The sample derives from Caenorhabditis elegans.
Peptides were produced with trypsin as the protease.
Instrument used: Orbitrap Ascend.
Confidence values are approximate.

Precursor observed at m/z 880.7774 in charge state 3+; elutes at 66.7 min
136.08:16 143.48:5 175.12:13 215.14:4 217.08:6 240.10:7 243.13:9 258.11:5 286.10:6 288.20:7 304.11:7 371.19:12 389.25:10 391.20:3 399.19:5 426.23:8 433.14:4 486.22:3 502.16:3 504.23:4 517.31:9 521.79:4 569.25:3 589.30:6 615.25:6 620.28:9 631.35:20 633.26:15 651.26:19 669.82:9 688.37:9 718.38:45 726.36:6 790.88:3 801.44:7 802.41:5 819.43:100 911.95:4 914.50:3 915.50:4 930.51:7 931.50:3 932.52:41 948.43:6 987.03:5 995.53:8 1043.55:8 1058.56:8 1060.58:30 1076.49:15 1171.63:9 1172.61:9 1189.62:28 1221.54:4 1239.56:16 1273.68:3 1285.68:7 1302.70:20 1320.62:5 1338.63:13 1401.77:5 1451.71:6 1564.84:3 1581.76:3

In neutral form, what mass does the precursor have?
2639.310 Da, obtained as 3 × (m/z − 1.00728).

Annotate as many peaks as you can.
136.08 is imm. Y, 175.12 is y1, 215.14 is int. LT, 217.08 is b2, 240.10 is int. EQ-H2O, 243.13 is int. LE, 258.11 is int. EQ, 286.10 is b3-H2O, 288.20 is y2, 304.11 is b3, 371.19 is int. LEQ, 389.25 is y3, 391.20 is int. QYV, 399.19 is b4-H2O, 426.23 is int. PSIQ, 486.22 is b5-H2O, 504.23 is b5, 517.31 is y4, 521.79 is y9-H2O++, 589.30 is int. PSIQY, 631.35 is y5, 633.26 is b6-H2O, 651.26 is b6, 688.37 is int. PSIQYV, 718.38 is y6, 802.41 is y7-NH3, 819.43 is y7, 914.50 is y8-H2O, 915.50 is y8-NH3, 932.52 is y8, 948.43 is b9, 987.03 is y17-NH3++, 995.53 is y17++, 1043.55 is y9-NH3, 1060.58 is y9, 1076.49 is b10, 1189.62 is y10, 1221.54 is b11-H2O, 1239.56 is b11, 1285.68 is y11-NH3, 1302.70 is y11, 1320.62 is b12-H2O, 1338.63 is b12, 1401.77 is y12, 1451.71 is b13, 1564.84 is y13

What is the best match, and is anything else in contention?
TDSLSM[+15.9949]PSIQYVLEQLTSNQTLR (confidence 99%)

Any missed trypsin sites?
No, none.

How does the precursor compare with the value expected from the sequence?
Error in ppm: -0.3 (calculated m/z 880.7777).

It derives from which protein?
Condensin complex subunit dpy-26 (dpy-26, G5EGE9), residues 1018 to 1040.